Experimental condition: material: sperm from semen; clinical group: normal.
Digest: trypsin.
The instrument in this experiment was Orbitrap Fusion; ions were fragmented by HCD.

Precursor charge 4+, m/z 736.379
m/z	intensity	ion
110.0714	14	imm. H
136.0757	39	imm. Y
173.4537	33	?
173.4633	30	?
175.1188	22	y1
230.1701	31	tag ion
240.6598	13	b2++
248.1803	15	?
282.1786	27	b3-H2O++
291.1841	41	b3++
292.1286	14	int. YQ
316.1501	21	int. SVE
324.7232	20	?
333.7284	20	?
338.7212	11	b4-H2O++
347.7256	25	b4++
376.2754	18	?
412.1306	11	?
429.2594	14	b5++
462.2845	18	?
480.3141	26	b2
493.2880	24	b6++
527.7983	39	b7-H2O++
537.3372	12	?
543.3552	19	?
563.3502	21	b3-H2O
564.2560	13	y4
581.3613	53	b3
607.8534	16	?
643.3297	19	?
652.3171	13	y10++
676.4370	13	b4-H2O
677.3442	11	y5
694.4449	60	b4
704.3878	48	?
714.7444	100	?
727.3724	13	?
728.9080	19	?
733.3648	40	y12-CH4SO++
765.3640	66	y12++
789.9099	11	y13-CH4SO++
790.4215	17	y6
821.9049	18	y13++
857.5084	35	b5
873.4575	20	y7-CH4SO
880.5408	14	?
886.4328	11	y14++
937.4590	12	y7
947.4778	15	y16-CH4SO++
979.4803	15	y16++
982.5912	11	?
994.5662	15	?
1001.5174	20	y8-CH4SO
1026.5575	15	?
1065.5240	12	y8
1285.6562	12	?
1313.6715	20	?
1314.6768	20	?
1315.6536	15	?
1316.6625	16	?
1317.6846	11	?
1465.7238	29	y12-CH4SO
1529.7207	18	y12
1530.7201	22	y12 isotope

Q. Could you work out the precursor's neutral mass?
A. The calculation (m/z − 1.00728) × 4 returns 2941.487 Da.

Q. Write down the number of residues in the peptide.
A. 22 amino acid residues.

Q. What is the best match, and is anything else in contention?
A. (+229.16)-LHTIYQSVELPETHQM(+15.99)LLQTC(+57.02)R
Match probability: 0.99
Next best: nothing close

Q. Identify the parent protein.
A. Short-chain specific acyl-CoA dehydrogenase, mitochondrial (ACADS, P16219), residues 25 to 46.

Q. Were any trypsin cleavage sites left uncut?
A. No site was missed.

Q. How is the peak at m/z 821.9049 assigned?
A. The signal at m/z 821.9049 is annotated y13++: the last 13 residues (LPETHQMLLQTCR), charge 2+.

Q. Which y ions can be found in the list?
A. y1, y4, y5, y6, y7, y8, y10, y12, y13, y14 and y16.